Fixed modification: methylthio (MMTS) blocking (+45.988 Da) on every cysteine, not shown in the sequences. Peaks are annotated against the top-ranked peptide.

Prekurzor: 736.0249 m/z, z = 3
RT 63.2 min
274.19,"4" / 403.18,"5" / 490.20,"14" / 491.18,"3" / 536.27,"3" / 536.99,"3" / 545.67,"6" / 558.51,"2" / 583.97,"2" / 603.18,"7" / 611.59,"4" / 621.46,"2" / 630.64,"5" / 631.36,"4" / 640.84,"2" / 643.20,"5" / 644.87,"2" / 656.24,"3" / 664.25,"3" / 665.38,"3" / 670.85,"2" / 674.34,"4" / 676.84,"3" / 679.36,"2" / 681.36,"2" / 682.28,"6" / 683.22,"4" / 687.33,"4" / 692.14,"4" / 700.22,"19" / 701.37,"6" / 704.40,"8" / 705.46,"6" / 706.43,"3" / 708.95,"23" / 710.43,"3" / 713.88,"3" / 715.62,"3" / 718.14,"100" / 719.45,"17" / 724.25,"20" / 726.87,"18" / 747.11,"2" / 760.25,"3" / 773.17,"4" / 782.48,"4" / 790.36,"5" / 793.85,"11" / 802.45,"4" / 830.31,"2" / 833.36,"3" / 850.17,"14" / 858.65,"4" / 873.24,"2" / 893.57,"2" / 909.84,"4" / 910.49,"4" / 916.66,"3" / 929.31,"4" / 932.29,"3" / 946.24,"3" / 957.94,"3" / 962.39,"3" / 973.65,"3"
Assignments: y2 +VR = 274.19, y3 +E = 403.18, y4 +S = 490.20, y6 +TL = 704.40, y7 +E = 833.36, y8 +E = 962.39, y13++ = 708.95, b6 = 643.20, b7 +F = 790.36, b9-NH3 = 929.31, b16-H2O++ = 850.17, y13-NH3++ or y13-H2O++ = 700.22, b15-H2O++ or b15-NH3++ = 793.85, y4 M+1 = 491.18
Top hit: IEDGNNFGVGIQEETLSEVR
Probability: 0.99
Alternative assignments: none
Mods: none | Monoisotopic mass: 2205.0550 Da | Error: -0.9 ppm | Share of listed intensity explained: 28% | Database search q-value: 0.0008 | Source protein: Proteasome activator complex subunit 3 (psme-3, Q95PZ7) | Residues: 141-160 | Precursor neutral mass: 2205.053 Da | Order not shown by the fragments: I1-N6, G8-Q12, T15-L16, V19-R20

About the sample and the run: Species in the dataset: Caenorhabditis elegans and Homo sapiens. Sample conditions: material: whole worms; genotype: HA::PAQR-2 (endogenous tag); extract: anti-HA immunoprecipitate; method: Orbitrap Fusion, CID ion trap. Proteins were proteolysed with trypsin. Spectra were acquired by CID fragmentation. Low-resolution MS/MS; allow 0.5 m/z on fragment masses.